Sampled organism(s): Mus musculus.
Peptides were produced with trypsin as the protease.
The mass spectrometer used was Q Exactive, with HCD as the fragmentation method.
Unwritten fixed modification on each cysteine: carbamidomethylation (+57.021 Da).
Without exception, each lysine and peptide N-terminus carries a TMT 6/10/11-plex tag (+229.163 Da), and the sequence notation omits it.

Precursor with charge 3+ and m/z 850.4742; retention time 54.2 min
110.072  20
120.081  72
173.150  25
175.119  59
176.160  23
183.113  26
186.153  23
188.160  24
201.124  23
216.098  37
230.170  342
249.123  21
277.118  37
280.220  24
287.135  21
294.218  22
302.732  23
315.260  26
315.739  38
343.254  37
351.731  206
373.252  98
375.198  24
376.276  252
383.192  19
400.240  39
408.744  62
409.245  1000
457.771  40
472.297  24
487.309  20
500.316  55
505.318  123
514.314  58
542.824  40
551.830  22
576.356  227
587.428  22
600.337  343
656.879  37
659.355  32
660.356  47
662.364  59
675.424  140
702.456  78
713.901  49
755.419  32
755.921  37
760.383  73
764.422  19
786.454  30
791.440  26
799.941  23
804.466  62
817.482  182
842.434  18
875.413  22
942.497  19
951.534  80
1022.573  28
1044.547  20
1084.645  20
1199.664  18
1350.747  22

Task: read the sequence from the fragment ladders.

A precursor at m/z 850.4742 with charge 3+ means a neutral mass of 2548.401 Da.

y series, read from the C-terminus, beginning at water plus a proton (19.018):
y1 376.276: +357.258 = K(+229.16)
y2 505.318: +129.042 = E
y3 576.356: +71.038 = A
y4 675.424: +99.068 = V
y5 804.466: +129.042 = E
y6 951.534: +147.068 = F
y7 1022.573: +71.039 = A
y? 1350.747: +328.174 = residues left unassigned
From the last y ion to the whole peptide (MH+): 1198.66 = residues left unassigned

We read the b series from the N-terminus, starting from a proton (1.007):
b1 587.428: +586.421 = K(+229.16) with the terminal +229.16
b2 702.456: +115.028 = D
b3 817.482: +115.026 = D
b? 1084.645: +267.163 = residues left unassigned
b? 1199.664: +115.019 = a gap consistent with D

The steps fix KDD<267.163><115.019><328.174>AFEVAEK, where a mass stands for residues that they leave open.

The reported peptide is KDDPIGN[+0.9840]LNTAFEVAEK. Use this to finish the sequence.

PIG weighs 267.158, for the gap of 267.163.
N[+0.9840] weighs 115.027, for the gap of 115.019.
LNT weighs 328.175, for the gap of 328.174.
Whole peptide: calculated 2548.399 Da, measured 2548.401.

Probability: 99%
Peak assignments: 120.081 is F immonium | 216.098 is internal NT | 230.170 is whole tag | 249.123 is internal FE-CO | 277.118 is internal FE | 287.135 is internal NTA | 294.218 is b1 2+ | 351.731 is b2 2+ | 376.276 is y1 | 383.192 is internal DPIG | 400.240 is b3-H2O 2+ | 409.245 is b3 2+ | 457.771 is b4 2+ | 487.309 is y2-H2O | 505.318 is y2 | 514.314 is b5 2+ | 542.824 is b6 2+ | 576.356 is y3 | 587.428 is b1 | 600.337 is b7 2+ | 656.879 is b8 2+ | 675.424 is y4 | 702.456 is b2 | 713.901 is b9 2+ | 755.419 is b10-H2O 2+ | 755.921 is b10-H2O 2+ 13C | 764.422 is b10 2+ | 786.454 is y5-H2O | 799.941 is b11 2+ | 804.466 is y5 | 817.482 is b3 | 951.534 is y6 | 1022.573 is y7 | 1084.645 is b6 | 1199.664 is b7 | 1350.747 is y10